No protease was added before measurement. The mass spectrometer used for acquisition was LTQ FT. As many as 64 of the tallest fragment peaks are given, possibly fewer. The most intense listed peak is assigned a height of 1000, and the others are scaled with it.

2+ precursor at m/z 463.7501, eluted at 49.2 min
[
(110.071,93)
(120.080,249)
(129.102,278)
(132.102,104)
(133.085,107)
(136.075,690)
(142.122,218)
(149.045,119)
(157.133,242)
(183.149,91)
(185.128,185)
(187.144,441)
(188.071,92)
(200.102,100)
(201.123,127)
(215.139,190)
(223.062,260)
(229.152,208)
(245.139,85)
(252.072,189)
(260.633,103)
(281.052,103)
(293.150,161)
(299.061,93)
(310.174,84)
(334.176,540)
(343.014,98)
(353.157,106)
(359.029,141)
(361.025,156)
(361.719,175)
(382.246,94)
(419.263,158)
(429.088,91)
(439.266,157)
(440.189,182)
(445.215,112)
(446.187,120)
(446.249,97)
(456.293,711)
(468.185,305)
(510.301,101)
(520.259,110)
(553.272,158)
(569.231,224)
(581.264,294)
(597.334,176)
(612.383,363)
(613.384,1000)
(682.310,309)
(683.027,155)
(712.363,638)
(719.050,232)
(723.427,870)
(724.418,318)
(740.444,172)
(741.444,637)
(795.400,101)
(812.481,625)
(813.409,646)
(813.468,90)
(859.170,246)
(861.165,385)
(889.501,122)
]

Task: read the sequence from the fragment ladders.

Neutral mass 925.486 Da (precursor m/z 463.7501, 2+).

Take water plus a proton (19.018) as the start and read the y series from the C-terminus:
y1 132.102: +113.084 = L/I
y3 382.246: +250.144 = maybe H + L/I; order not shown
y4 439.266: +57.020 = G
y5 510.301: +71.035 = A
y6 597.334: +87.033 = S
y7 712.363: +115.029 = D
y8 813.409: +101.046 = T
Difference between MH+ and the last y ion: 113.08 = L/I

b ladder, read from the N-terminal end, beginning with a proton (1.007):
b2 215.139: +214.132 = maybe L/I + T; order not shown
b(n) 682.310: +467.171 = a stretch that the mass alone does not identify
b(n) 795.400: +113.090 = L/I
Whole peptide (MH+, less water) minus the last b ion: 113.08 = L/I

The complement of y 382.246 lies 137.06 from b 682.310: H

The sequence assigned to this spectrum is ITDSAGHIL, and its computed mass is 925.487 Da. The mass differences alone cannot distinguish L from I.

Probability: 0.99
Ions assigned: 132.102 = y1 +L; 382.246 = y3 +HI; 439.266 = y4 +G; 510.301 = y5 +A; 597.334 = y6 +S; 712.363 = y7 +D; 813.409 = y8 +T; 215.139 = b2 +IT; 682.310 = b7; 795.400 = b8 +I; 187.144 = a2; 110.071 = immonium H